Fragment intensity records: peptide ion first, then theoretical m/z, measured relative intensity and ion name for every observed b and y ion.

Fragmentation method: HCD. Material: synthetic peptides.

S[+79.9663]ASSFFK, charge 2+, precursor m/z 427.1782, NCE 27
147.113 100 y1+
239.043 4 b2+
294.181 52 y2+
441.250 31 y3+
528.282 31 y4+
615.314 59 y5+
686.351 9 y6+

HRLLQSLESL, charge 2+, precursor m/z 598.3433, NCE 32
110.071 20 immonium H
132.102 61 y1+
219.134 86 y2+
294.167 16 b2+
324.701 34 b5++
348.177 6 y3+
368.217 100 b6++
407.251 8 b3+
424.759 39 b7++
489.280 77 b8++
520.335 26 b4+
532.796 37 b9++
648.394 52 b5+
735.426 63 b6+
848.510 63 b7+
977.553 83 b8+
1064.585 9 b9+

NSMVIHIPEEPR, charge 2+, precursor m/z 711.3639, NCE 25
175.119 2 y1+
202.082 7 b2+
272.172 44 y2+
333.123 24 b3+
401.214 4 y3+
432.191 34 b4+
439.230 10 y7++
495.772 10 y8++
545.306 18 y9++
627.310 100 y5+
654.342 14 y11++
682.334 38 b6+
740.394 32 y6+
795.418 75 b7+
877.453 63 y7+
990.537 36 y8+
1021.514 4 b9+
1089.605 15 y9+
1150.556 26 b10+
1220.646 3 y10+

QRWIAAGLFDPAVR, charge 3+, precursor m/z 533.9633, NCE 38
175.119 13 y1+
221.642 10 y4++
274.187 5 y2+
285.167 4 b2+
328.187 2 b5++
345.224 5 y3+
442.277 100 y4+
471.246 5 b3+
557.304 11 y5+
584.330 7 b4+
655.367 9 b5+
704.373 13 y6+
726.405 4 b6+
783.426 28 b7+
817.457 1 y7+
874.478 4 y8+
896.510 6 b8+
945.515 2 y9+
1158.605 1 b10+

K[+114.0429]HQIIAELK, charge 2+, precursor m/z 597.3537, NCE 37
147.113 100 y1+
260.197 62 y2+
311.177 6 b4++
367.719 7 b5++
380.204 54 b2+
389.239 19 y3+
403.238 10 b6++
460.277 26 y4+
476.285 24 y8++
508.263 29 b3+
573.361 20 y5+
621.347 32 b4+
686.445 13 y6+
734.431 24 b5+
805.468 32 b6+
814.503 26 y7+
934.510 53 b7+
951.562 11 y8+

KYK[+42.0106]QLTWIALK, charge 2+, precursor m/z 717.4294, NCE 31
147.113 78 y1+
260.197 74 y2+
292.166 17 b2+
331.234 83 y3+
402.734 10 b6++
444.318 20 y4+
462.271 23 b3+
495.774 16 b7++
552.316 21 b8++
571.850 11 y9++
587.835 12 b9++
590.330 9 b4+
630.397 25 y5+
653.382 9 y10++
703.414 23 b5+
731.445 36 y6+
804.461 38 b6+
844.529 26 y7+
972.588 52 y8+
990.541 100 b7+
1103.625 42 b8+
1142.693 58 y9+
1174.662 78 b9+
1287.746 23 b10+
1305.757 53 y10+

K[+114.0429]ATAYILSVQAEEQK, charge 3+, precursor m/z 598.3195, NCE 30
147.113 6 y1+
275.171 10 y2+
314.182 4 b2+
366.680 3 y6++
381.711 4 b6++
404.214 10 y3+
415.230 4 b3+
416.214 5 y7++
438.253 5 b7++
481.769 5 b8++
486.267 9 b4+
516.272 2 y9++
533.257 17 y4+
604.294 44 y5+
649.330 73 b5+
732.352 56 y6+
762.414 100 b6+
831.421 29 y7+
875.499 12 b7+
918.453 61 y8+
1031.537 15 y9+

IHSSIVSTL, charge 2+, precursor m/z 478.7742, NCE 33
132.102 81 y1+
233.150 78 y2+
251.150 84 b2+
320.182 10 y3+
338.182 29 b3+
362.703 4 b7++
425.214 51 b4+
538.298 100 b5+
619.366 22 y6+
637.367 51 b6+
706.398 60 y7+
724.399 10 b7+
825.446 5 b8+

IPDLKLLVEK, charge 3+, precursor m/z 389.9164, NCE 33
147.113 100 y1+
211.144 9 b2+
276.155 63 y2+
284.179 7 b5++
326.171 69 b3+
340.721 9 b6++
365.247 17 y6++
375.224 63 y3+
421.789 26 y7++
479.303 28 y8++
488.308 60 y4+
527.829 60 y9++
567.350 38 b5+
601.392 87 y5+
680.434 34 b6+
729.487 53 y6+
842.571 43 y7+
957.598 35 y8+

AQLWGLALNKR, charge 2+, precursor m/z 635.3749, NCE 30
175.119 9 y1+
200.103 100 b2+
303.214 2 y2+
313.187 35 b3+
386.245 2 y7++
417.257 4 y3+
479.285 6 y8++
499.266 4 b4+
530.341 9 y4+
535.827 6 y9++
556.288 4 b5+
601.378 21 y5+
714.462 8 y6+
771.484 45 y7+
957.563 26 y8+
1070.647 8 y9+

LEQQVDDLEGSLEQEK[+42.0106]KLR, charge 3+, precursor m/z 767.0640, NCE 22
243.134 24 b2+
371.193 16 b3+
499.251 11 b4+
598.320 12 b5+
615.346 11 y10++
679.867 9 y11++
713.346 1 b6+
736.409 9 y12++
793.923 17 y13++
851.436 100 y14++
900.971 74 y15++
965.000 73 y16++
1029.029 70 y17++
1093.550 10 y18++

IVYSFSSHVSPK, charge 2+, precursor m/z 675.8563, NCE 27
147.113 2 y1+
213.160 64 b2+
244.166 17 y2+
331.198 25 y3+
376.223 11 b3+
430.266 5 y4+
444.732 7 y8++
463.255 5 b4+
488.248 9 y9++
567.325 5 y5+
569.780 82 y10++
610.324 2 b5+
619.314 18 y11++
654.357 11 y6+
741.389 31 y7+
888.457 27 y8+
921.446 3 b8+
975.489 49 y9+
1020.515 7 b9+
1107.547 9 b10+
1138.553 100 y10+
1237.621 6 y11+

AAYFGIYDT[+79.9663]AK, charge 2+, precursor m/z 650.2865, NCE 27
143.081 8 b2+
147.113 3 y1+
218.150 3 y2+
306.145 40 b3+
399.164 2 y3+
497.718 6 y8++
510.235 5 b5+
514.191 5 y4+
623.319 3 b6+
677.254 31 y5+
790.338 14 y6+
847.360 100 y7+
994.428 62 y8+
1157.491 16 y9+

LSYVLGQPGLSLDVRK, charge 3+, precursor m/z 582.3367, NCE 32
147.113 1 y1+
201.123 17 b2+
303.214 3 y2+
359.216 2 y6++
364.187 12 b3+
402.282 28 y3+
415.758 2 y7++
444.269 2 y8++
463.255 10 b4+
492.795 91 y9++
517.309 9 y4+
556.825 3 y10++
576.339 2 b5+
585.336 19 y11++
630.393 7 y5+
633.361 7 b6+
641.878 43 y12++
691.412 15 y13++
717.425 26 y6+
761.419 1 b7+
772.943 8 y14++
816.459 7 y15++
830.509 6 y7+
887.531 12 y8+
984.584 100 y9+
1112.642 3 y10+
1169.664 12 y11+
1282.748 5 y12+